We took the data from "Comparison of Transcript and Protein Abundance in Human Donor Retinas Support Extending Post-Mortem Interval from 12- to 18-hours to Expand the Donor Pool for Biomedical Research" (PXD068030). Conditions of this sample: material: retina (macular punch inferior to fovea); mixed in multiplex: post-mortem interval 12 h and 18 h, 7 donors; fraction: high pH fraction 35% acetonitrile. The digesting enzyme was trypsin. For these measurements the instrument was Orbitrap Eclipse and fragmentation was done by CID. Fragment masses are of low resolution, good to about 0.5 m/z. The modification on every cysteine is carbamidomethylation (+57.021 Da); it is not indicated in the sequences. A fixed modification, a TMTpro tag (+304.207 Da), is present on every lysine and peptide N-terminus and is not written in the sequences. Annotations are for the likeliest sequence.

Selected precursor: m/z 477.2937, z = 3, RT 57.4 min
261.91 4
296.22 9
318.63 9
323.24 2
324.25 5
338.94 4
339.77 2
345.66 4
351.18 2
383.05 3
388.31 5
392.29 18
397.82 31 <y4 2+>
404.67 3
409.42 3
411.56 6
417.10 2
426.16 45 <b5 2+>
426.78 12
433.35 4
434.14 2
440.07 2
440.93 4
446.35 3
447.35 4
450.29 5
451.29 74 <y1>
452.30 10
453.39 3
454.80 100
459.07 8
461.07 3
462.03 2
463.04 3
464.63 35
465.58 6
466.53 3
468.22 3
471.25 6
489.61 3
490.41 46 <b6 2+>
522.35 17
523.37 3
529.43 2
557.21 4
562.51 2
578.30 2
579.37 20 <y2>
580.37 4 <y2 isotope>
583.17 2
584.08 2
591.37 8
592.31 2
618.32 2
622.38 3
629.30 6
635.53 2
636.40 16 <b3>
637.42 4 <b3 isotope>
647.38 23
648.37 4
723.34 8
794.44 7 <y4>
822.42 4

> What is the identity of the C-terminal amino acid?
Lysine [K].

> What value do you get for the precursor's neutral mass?
In daltons, 1428.859, from (m/z − 1.00728) × 3.

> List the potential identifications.
FLAQSQK
Reliability: 90%
Close rivals: AASIFGGAK, probability 5%
The evidence is split between these peptides.

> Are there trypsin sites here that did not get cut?
It has none.

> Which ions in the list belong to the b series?
b3, b5 and b6.